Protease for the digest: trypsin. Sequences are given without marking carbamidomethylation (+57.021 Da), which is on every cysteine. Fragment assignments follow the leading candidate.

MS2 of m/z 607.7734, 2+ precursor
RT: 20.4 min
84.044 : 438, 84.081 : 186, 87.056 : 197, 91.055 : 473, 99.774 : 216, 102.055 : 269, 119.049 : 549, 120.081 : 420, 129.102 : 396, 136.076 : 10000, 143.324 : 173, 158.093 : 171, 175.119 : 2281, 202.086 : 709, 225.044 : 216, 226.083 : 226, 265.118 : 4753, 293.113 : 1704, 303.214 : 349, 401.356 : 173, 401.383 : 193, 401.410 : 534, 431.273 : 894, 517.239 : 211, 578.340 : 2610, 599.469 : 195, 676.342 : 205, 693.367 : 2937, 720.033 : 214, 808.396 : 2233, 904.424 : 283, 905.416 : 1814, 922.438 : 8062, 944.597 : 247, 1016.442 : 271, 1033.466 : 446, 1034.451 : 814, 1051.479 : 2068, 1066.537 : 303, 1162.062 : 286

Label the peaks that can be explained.
y1 +R (175.12), y2 +K (303.21), y3 +Q (431.27), y4 +F (578.34), y5 +D (693.37), y6 +D (808.40), y7 +N (922.44), y8 +E (1051.48), b2 +YE (293.11), y1-NH3 (158.09), y5-NH3 (676.34), y7-H2O (904.42), y7-NH3 (905.42), y8-H2O (1033.47), y8-NH3 (1034.45), y8-H2O 2+ (517.24), a2 (265.12), imm. E-H2O (84.04), imm. K-NH3 (84.08), imm. N (87.06), imm. E (102.06), imm. F (120.08), imm. Y (136.08)

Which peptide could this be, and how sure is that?
YENDDFQKR
Certainty: firm, 99%